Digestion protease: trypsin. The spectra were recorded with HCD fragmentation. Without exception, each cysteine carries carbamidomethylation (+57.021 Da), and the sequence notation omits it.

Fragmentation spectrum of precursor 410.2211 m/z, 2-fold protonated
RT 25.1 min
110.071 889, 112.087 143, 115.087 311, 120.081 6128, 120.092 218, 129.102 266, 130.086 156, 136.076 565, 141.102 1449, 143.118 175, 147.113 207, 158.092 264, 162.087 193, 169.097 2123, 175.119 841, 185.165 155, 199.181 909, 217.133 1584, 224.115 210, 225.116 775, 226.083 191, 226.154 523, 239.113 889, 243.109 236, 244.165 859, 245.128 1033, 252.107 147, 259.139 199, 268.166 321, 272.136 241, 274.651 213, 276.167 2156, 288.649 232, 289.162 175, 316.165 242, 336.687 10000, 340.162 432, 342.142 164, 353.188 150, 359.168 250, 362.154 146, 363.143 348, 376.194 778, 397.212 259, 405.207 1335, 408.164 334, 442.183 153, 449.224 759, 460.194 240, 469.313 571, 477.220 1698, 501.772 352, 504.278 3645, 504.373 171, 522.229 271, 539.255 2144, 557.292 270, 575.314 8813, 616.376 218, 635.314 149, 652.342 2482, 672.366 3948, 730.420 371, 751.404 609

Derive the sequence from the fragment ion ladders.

Converting the precursor at m/z 410.2211 (2+) to neutral mass gives 818.428 Da.

y ladder from the C-terminus, baseline water + proton = 19.018:
y1 175.119: +156.101 = R
y2 276.167: +101.048 = T
y3 405.207: +129.040 = E
y4 504.278: +99.071 = V
y5 575.314: +71.036 = A
y6 672.366: +97.052 = P
From: last y ion; to: whole peptide (MH+); difference: 147.07 = F

Take a proton (1.007) as the start and read the b series from the N-terminus:
b2 245.128: +244.121 = a gap consistent with F + P, or L/I + M
b3 316.165: +71.037 = A

Matched peptide: FPAVETR. Calculated mass: 818.429 Da.

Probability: 99%
Explained peaks: 112.087 (Imm-R-NH3), 120.081 (Imm-F), 141.102 (int(PA-CO)), 158.092 (y1-NH3), 169.097 (int(PA)), 175.119 (y1), 217.133 (a2), 245.128 (b2), 259.139 (y2-NH3), 268.166 (int(PAV)), 276.167 (y2), 316.165 (b3), 336.687 (y6^2), 405.207 (y3), 504.278 (y4), 575.314 (y5), 672.366 (y6)